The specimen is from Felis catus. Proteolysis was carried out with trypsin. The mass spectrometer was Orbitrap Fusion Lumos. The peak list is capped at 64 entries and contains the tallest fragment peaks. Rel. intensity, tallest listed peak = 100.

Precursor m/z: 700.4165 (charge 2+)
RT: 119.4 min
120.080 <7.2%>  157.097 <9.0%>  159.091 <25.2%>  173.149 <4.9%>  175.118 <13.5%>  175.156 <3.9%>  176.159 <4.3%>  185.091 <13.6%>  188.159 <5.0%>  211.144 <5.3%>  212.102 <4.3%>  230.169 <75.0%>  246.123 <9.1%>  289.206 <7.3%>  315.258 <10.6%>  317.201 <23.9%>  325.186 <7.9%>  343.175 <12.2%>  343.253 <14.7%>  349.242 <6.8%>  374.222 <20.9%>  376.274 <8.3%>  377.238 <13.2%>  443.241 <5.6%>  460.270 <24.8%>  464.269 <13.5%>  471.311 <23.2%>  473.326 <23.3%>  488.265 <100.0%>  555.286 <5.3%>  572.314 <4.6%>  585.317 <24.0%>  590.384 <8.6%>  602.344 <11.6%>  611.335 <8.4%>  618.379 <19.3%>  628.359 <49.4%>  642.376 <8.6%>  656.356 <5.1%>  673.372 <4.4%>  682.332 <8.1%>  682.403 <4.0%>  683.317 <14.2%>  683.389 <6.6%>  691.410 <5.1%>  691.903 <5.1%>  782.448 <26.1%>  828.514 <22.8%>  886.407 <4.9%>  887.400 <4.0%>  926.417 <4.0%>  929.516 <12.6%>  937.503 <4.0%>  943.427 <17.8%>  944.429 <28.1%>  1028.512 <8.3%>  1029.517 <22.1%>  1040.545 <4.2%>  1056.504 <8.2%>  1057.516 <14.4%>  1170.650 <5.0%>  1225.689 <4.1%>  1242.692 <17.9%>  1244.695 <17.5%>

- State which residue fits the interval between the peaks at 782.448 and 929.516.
  Gap: 147.068 | Match: phenylalanine (F) | Residue mass: 147.068

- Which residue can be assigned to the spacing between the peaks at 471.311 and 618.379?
  The separation is 147.068, consistent with phenylalanine (F) at residue mass 147.068.

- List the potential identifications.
  [TMT6plex]-LQFPLPTAQR
Confidence: 0.99

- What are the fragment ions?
    175.118 y1
  572.314 y5
  782.448 y7
  929.516 y8
  343.253 b1
  471.311 b2
  618.379 b3
  828.514 b5
  555.286 y5-NH3
  1040.545 y9-NH3
  315.258 a1
  590.384 a3
  691.410 p-H2O^2
  691.903 p-NH3^2
  120.080 imm F
  230.169 cleaved tag

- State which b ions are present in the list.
  b1, b2, b3 and b5.

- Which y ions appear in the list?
  y1, y5, y7 and y8.